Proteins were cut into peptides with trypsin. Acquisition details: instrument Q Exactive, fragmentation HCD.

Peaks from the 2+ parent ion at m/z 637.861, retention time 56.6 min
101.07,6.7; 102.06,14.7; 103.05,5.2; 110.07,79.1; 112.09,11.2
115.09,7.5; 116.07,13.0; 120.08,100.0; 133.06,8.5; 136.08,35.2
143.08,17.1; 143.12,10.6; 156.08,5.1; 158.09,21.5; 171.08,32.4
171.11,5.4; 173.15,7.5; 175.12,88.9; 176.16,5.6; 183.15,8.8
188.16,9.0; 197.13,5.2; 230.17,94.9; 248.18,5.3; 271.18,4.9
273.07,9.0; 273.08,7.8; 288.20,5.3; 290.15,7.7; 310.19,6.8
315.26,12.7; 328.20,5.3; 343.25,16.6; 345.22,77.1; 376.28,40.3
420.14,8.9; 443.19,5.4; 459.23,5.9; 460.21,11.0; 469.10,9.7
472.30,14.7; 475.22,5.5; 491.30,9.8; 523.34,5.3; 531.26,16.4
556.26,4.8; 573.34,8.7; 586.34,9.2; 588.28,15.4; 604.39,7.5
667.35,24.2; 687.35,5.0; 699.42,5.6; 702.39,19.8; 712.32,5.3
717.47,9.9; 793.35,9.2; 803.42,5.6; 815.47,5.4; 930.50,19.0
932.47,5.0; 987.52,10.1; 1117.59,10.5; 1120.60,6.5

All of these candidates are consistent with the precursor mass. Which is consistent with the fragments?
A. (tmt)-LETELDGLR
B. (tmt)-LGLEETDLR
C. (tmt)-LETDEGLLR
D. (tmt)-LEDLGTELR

(tmt)-LETELDGLR, listed as A.

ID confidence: 99%
Interpreted peaks: 102.06: imm. E; 112.09: imm. R-NH3; 158.09: y1-NH3; 175.12: y1; 230.17: whole tag; 271.18: y2-NH3; 288.20: y2; 315.26: a1; 328.20: y3-NH3; 343.25: b1; 345.22: y3; 472.30: b2; 573.34: b3; 702.39: b4; 803.42: y7; 815.47: b5; 930.50: b6; 932.47: y8; 987.52: b7